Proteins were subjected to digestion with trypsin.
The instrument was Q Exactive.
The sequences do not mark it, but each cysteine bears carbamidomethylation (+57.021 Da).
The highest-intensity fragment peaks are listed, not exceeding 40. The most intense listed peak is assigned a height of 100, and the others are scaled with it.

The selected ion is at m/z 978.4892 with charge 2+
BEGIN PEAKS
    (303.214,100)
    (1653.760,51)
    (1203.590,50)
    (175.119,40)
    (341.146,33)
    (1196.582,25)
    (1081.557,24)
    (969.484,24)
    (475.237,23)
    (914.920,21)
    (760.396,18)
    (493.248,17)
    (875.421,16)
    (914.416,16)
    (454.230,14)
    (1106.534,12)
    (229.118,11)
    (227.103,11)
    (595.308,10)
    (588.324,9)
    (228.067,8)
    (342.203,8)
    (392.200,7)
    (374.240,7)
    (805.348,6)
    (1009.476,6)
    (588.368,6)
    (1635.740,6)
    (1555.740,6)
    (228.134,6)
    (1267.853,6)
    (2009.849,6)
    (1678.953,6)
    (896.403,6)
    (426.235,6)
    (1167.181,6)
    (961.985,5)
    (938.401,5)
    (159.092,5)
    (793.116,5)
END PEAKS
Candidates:
1. EVLLQTFLDDTSPGDKR with a sodium ion in place of a proton (+21.982 Da) (unlocalised): low
Precursor neutral mass: 1954.964 Da
Matched peaks:
y1	175.119
b2	229.118
y2	303.214
b3	342.203
y7	760.396
y8	875.421
parent-H2O++	969.484
b9	1081.557
b10	1196.582
b15-H2O	1635.740
b15	1653.760